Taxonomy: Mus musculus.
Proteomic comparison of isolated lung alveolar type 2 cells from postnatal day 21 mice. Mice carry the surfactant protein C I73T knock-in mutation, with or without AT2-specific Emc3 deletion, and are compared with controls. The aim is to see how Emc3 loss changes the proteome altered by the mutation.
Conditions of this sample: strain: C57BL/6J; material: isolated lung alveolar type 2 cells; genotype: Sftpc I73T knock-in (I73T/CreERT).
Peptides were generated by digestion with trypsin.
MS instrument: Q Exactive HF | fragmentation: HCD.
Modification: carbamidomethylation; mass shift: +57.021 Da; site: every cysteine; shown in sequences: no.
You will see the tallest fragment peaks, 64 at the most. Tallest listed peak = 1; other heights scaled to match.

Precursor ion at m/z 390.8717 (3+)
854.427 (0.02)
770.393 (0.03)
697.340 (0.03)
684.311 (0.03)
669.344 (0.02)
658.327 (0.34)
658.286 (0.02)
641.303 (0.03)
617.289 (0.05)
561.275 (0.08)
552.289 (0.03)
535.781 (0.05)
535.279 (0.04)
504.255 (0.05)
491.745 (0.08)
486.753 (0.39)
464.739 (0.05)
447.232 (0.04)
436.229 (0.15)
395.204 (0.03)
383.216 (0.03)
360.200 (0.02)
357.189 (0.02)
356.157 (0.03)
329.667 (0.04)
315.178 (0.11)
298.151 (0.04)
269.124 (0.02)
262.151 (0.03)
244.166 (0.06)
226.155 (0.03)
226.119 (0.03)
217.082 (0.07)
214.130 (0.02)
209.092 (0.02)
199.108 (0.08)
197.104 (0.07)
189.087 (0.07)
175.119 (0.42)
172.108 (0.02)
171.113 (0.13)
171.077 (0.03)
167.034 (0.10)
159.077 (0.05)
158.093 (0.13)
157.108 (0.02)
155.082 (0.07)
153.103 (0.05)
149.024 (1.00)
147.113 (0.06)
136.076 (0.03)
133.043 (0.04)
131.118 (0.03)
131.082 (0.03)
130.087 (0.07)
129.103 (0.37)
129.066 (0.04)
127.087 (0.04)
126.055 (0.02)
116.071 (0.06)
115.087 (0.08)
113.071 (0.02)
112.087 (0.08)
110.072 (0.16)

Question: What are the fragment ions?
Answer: [(175.119, "y1 +R"), (447.232, "y5"), (504.255, "y6 +G"), (561.275, "y7 +G"), (658.327, "y8 +P"), (329.667, "y8(2+)"), (436.229, "y10(2+) +GR"), (486.753, "y11(2+) +T"), (535.279, "y12(2+) +P"), (357.189, "y12(3+)"), (199.108, "b2 +TP"), (157.108, "y1-18"), (158.093, "y1-17"), (315.178, "y3-18"), (641.303, "y8-17"), (854.427, "y10-17"), (171.113, "a2"), (269.124, "internal-PGGG"), (112.087, "immonium R-17"), (535.781, "y12(2+) iso1")]

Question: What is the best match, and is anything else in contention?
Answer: {"TPTGRPGGGGGTR": 0.99}